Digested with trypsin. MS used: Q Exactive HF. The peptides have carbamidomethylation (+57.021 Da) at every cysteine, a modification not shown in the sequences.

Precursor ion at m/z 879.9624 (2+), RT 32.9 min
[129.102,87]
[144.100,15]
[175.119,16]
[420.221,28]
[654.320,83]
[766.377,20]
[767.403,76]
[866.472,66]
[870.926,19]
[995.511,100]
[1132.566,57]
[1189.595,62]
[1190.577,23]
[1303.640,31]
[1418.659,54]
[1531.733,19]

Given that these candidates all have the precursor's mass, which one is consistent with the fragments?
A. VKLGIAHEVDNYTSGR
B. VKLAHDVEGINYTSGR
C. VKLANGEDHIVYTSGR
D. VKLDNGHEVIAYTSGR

Best fit: D

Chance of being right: 99%
What each peak is:
175.119 → y1
420.221 → y4
654.320 → y6
766.377 → y14 2+
767.403 → y7
866.472 → y8
995.511 → y9
1132.566 → y10
1189.595 → y11
1303.640 → y12
1418.659 → y13
1531.733 → y14